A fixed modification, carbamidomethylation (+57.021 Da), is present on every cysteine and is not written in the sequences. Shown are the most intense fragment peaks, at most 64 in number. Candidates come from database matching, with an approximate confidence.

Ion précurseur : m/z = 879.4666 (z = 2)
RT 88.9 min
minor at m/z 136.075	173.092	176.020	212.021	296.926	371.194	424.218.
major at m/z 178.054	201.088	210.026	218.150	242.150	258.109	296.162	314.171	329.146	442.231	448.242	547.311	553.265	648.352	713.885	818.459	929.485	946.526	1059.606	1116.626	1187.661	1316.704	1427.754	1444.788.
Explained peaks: 218.15 y2 +AK; 448.24 y4 +TE; 547.31 y5 +V; 648.35 y6 +T; 818.46 y8 +GI; 946.53 y9 +Q; 1059.61 y10 +L; 1116.63 y11 +G; 1187.66 y12 +A; 1316.70 y13 +E; 201.09 b2 +EA; 314.17 b3 +L; 442.23 b4 +Q; 929.49 y9-17; 1427.75 y14-17; 713.89 y14-18^2; 296.16 b3-18; 424.22 b4-18; 553.27 b5-18; 173.09 a2; 242.15 int(LQ); 258.11 int(QE); 329.15 int(QEA); 371.19 int(LQE)
Best hit: EALQEAGLQGITVTEAK
Confidence: confident, 99%
Molecular formula: C75H128N20O28; Explained intensity: 83%; Backbone bonds with an ion: 12 of 16; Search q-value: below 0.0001; Residues whose order the peaks leave open: E1-A2, G10-I11, T14-E15, A16-K17

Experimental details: Proteins were digested with trypsin. Which instrument? Q Exactive.